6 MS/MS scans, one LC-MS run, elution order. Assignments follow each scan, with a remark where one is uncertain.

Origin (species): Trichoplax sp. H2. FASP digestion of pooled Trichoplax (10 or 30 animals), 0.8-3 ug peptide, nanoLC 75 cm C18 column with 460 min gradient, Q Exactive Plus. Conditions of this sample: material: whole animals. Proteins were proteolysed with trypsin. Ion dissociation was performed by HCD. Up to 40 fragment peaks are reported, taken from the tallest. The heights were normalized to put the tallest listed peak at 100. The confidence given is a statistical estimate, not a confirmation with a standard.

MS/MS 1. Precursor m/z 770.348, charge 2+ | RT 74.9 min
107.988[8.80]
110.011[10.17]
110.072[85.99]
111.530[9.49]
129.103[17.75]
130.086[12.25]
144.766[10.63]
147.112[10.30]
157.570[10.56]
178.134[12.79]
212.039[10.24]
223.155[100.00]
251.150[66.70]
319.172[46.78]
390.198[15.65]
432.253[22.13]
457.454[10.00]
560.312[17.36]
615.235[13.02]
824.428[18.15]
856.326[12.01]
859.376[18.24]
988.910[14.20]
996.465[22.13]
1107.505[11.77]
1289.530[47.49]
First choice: HIDC[+57.0215]AYVYQNEK
Chance of being right: 90%
Source protein: NADP-dependent oxidoreductase domain-containing protein (TRIADDRAFT_50719, B3S511)
Identified fragments:
* 147.112 = y1
* 390.198 = y3
* 1289.530 = y10
* 251.150 = b2
* 859.376 = b7
* 129.103 = y1-H2O
* 130.086 = y1-NH3
* 996.465 = y8-H2O
* 223.155 = a2
* 110.072 = immonium H

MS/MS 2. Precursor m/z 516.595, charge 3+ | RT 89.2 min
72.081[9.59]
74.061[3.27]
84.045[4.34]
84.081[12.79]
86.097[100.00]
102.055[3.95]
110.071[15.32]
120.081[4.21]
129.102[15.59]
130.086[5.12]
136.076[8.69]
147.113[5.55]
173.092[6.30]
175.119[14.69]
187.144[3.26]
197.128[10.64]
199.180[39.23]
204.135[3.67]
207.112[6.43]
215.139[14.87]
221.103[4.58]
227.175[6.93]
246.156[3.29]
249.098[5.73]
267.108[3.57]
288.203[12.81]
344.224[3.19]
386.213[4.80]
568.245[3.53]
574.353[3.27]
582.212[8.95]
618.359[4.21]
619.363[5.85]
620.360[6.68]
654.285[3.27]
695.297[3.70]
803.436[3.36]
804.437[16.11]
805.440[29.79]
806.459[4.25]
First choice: EHSFGTSDLKEIGK
Chance of being right: 90%
Source protein: Adenosine kinase (TRIADDRAFT_50549, B3S1W1)
Identified fragments:
* 147.113 = y1
* 74.061 = y1²⁺
* 204.135 = y2
* 574.353 = y5
* 344.224 = y6²⁺
* 267.108 = b2
* 129.102 = y1-H2O
* 130.086 = y1-NH3
* 249.098 = b2-H2O
* 102.055 = a1
* 84.045 = immonium E-H2O
* 84.081 = immonium K-NH3
* 86.097 = immonium L/I
* 110.071 = immonium H
* 120.081 = immonium F

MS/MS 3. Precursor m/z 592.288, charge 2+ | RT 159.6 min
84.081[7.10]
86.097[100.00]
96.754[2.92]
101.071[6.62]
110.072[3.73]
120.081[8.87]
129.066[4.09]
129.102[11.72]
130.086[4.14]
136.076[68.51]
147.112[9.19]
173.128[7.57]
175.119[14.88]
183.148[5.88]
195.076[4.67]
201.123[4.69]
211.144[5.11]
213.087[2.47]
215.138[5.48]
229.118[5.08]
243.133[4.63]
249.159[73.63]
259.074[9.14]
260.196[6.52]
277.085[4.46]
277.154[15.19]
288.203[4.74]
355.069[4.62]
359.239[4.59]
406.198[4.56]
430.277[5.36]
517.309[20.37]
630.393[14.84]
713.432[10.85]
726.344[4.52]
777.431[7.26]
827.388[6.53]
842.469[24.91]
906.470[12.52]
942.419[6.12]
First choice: GAIDTGYMDIK
Chance of being right: 99%
Source protein: Cathepsin L (TRIADDRAFT_35658, B3RS81)
Identified fragments:
* 147.112 = y1
* 260.196 = y2
* 726.344 = y6
* 827.388 = y7
* 942.419 = y8
* 129.066 = b2
* 129.102 = y1-H2O
* 130.086 = y1-NH3
* 101.071 = a2
* 201.123 = internal ID-CO
* 229.118 = internal ID
* 84.081 = immonium K-NH3
* 86.097 = immonium L/I
* 136.076 = immonium Y
Apparently also in the isolation window: YIEM[+15.9949]ISAAIR (2+, m/z 591.81): y1 175.119, b2 277.154, y2 288.203, y3 359.239, b3 406.198, y4 430.277, y5 517.309, y6 630.393, y7 777.431, y8 906.470

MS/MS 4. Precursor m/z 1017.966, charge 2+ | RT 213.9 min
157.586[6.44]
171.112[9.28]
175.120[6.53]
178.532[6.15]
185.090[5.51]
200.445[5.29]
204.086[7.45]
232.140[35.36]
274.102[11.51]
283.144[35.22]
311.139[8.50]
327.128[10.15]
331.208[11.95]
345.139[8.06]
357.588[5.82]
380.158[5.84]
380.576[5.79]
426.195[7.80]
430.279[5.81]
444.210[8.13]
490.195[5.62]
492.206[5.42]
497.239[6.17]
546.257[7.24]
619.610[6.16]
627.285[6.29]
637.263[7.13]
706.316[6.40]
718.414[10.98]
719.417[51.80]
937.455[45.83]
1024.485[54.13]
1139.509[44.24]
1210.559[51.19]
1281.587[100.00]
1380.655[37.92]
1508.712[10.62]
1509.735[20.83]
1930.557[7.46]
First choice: YFSEGAVAADSPYC[+57.0215]SVVGR
Chance of being right: 99%
Source protein: Gamma-glutamyltransferase (TRIADDRAFT_59244, B3S594)
Identified fragments:
* 175.120 = y1
* 232.140 = y2
* 331.208 = y3
* 430.279 = y4
* 937.455 = y8
* 1024.485 = y9
* 1139.509 = y10
* 1210.559 = y11
* 1281.587 = y12
* 1380.655 = y13
* 1508.712 = y15
* 311.139 = b2
* 380.158 = b3-H2O
* 637.263 = b6-H2O
* 283.144 = a2
* 171.112 = internal AV
* 185.090 = internal SP
* 274.102 = internal SEG
* 345.139 = internal SEGA

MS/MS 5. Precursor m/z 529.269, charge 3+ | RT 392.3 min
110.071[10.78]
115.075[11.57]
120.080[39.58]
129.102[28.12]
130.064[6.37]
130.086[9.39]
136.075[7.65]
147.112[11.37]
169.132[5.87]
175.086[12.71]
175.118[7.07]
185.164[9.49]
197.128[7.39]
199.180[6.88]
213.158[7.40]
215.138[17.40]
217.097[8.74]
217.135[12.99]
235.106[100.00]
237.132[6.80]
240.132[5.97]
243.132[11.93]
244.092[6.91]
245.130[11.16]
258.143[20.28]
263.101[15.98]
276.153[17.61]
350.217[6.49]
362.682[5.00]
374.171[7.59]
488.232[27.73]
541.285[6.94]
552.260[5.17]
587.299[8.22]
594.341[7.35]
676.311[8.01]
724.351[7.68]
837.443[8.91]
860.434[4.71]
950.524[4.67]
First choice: DFEIMIIHVPDEK
Chance of being right: 99%
Source protein: FAM124 domain-containing protein (TRIADDRAFT_53522, B3RPG1)
Identified fragments:
* 147.112 = y1
* 276.153 = y2
* 488.232 = y4
* 587.299 = y5
* 724.351 = y6
* 362.682 = y6²⁺
* 837.443 = y7
* 950.524 = y8
* 541.285 = y9²⁺
* 263.101 = b2
* 129.102 = y1-H2O
* 130.086 = y1-NH3
* 258.143 = y2-H2O
* 235.106 = a2
* 169.132 = internal VP-CO
* 197.128 = internal VP
* 215.138 = internal EI-CO
* 217.135 = internal IM-CO
* 237.132 = internal HV
* 243.132 = internal EI
* 245.130 = internal IM
* 350.217 = internal IHV
* 374.171 = internal EIM
* 110.071 = immonium H
* 120.080 = immonium F

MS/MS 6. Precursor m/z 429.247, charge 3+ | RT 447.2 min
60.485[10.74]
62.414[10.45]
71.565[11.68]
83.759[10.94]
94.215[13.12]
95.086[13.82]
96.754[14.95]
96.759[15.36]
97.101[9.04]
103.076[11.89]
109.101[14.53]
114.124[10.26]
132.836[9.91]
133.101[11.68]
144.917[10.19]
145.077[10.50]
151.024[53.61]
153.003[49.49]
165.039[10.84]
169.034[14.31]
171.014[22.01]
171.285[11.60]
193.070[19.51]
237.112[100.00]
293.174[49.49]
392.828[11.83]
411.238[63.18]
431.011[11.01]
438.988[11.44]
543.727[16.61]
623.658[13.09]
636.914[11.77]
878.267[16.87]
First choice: QC[+57.0215]AISILKPAGK
Chance of being right: 60%
Not ruled out: something unlisted [40%]
Identified fragments: -